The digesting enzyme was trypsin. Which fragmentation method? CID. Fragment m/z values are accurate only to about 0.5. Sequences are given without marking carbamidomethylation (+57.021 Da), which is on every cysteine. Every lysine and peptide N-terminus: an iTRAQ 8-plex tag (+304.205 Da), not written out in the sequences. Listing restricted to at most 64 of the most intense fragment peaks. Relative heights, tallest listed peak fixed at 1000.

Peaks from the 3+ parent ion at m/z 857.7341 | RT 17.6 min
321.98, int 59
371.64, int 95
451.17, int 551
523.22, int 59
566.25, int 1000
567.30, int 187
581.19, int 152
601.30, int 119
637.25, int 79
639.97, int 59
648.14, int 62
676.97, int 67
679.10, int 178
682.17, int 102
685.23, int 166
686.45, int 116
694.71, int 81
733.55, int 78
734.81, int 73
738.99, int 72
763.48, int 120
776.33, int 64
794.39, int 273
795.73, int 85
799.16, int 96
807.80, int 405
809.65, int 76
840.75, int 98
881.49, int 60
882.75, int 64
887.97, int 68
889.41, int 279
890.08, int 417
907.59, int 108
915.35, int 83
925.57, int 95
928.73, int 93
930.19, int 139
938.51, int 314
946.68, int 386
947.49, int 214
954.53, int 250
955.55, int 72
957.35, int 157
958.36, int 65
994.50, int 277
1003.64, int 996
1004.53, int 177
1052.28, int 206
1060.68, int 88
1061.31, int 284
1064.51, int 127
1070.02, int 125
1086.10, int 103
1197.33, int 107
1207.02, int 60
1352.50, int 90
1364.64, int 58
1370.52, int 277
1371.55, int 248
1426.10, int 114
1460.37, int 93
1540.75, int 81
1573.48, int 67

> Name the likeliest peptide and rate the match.
EFTGSQDDGEDEYDLDK, high

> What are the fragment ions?
451.17 y1+, 566.25 y2+, 794.39 y4+, 957.35 y5+, 601.30 y7++, 694.71 y9++, 581.19 b2+, 682.17 b3+, 954.53 b6+, 1370.52 b10+, 807.80 b12++, 889.41 b13++, 946.68 b14++, 1003.64 b15++, 776.33 y4-H2O+, 1352.50 b10-H2O+, 994.50 b15-H2O++, 567.30 y2+ isotope, 955.55 b6+ isotope, 958.36 y5+ isotope, 1371.55 b10+ isotope

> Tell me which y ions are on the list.
y1, y2, y4, y5, y7 and y9.

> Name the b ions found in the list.
b2, b3, b6, b10, b12, b13, b14 and b15.